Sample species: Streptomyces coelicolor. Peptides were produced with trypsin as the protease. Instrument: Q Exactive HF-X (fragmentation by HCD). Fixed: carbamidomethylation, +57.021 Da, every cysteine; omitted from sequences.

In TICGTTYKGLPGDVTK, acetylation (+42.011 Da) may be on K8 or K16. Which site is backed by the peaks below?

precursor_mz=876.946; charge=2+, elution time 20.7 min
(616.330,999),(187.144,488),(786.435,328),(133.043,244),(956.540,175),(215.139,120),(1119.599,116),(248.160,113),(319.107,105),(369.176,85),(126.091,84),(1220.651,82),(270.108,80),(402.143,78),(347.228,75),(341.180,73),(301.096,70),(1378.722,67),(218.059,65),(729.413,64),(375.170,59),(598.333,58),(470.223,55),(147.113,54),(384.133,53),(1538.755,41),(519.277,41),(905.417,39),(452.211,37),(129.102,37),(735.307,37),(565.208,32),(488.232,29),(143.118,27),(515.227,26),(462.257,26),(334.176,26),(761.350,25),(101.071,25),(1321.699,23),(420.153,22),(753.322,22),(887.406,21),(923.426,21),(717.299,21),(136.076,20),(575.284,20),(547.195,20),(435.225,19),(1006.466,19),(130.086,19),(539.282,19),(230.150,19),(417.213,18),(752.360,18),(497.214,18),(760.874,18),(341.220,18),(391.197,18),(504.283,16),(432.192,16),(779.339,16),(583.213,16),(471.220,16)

Fits K8, not K16: y2 at 248.160, y6 at 616.330 and y8 at 786.435. Localized to K8: TICGTTYK[+42.0106]GLPGDVTK.

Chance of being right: 99%
Interpreted peaks: 616.330 [y6], 187.144 [a2], 786.435 [y8], 133.043 [imm(C(cam))], 956.540 [y9], 215.139 [b2], 1119.599 [y10], 248.160 [y2], 319.107 [internal-CGT], 369.176 [internal-PGDV], 126.091 [imm(K(ac)-NH3)], 1220.651 [y11], 270.108 [internal-PGD], 347.228 [y3], 301.096 [internal-CGT-H2O], 1378.722 [y13], 218.059 [internal-CG], 729.413 [y7], 375.170 [b3], 470.223 [internal-PGDVT], 147.113 [y1], 1538.755 [y14], 519.277 [y5], 129.102 [y1-H2O], 143.118 [imm(K(ac))], 515.227 [b5-H2O], 462.257 [y4], 334.176 [internal-YK[+42.0106]], 1321.699 [y12], 420.153 [internal-CGTT], 136.076 [imm(Y)], 435.225 [internal-TYK[+42.0106]], 1006.466 [b9-H2O], 130.086 [y1-NH3], 230.150 [y2-H2O], 417.213 [internal-TYK[+42.0106]-H2O], 760.874 [y14-H2O++], 341.220 [internal-K[+42.0106]GL], 391.197 [internal-YK[+42.0106]G], 504.283 [internal-YK[+42.0106]GL], 432.192 [b4], 779.339 [b7-H2O]